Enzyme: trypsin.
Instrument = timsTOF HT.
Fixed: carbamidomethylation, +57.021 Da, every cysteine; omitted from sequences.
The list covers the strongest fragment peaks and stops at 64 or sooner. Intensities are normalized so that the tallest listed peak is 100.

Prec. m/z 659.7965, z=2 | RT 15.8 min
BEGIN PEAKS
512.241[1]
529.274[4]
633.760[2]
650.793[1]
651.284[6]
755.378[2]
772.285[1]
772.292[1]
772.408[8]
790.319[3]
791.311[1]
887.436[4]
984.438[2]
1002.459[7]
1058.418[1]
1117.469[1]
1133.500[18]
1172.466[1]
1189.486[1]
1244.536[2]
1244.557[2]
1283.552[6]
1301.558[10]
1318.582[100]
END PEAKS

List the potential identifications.
1) GQMDDSRPGNNK	secure, 99%

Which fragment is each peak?
512.241 (y(5)-NH3) | 529.274 (y(5)) | 650.793 (precursor-H2O 2+) | 651.284 (precursor-NH3 2+) | 755.378 (y(7)-NH3) | 772.408 (y(7)) | 790.319 (b(7)) | 887.436 (y(8)) | 984.438 (y(9)-H2O) | 1002.459 (y(9)) | 1058.418 (b(10)) | 1133.500 (y(10)) | 1172.466 (b(11)) | 1244.536 (y(11)-NH3) | 1318.582 (precursor)

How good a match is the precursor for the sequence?
Calculation gives m/z 659.7939, hence an error of +4.0 ppm.

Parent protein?
Thioredoxin family protein (D1631_16200, A0A3M7TK22), residues 138 to 149; the same sequence is also encoded elsewhere (other genes: 1).

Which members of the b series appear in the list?
b7, b10 and b11.

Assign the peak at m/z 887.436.
m/z 887.436 = y(8); the last 8 residues (DSRPGNNK), charge 1+.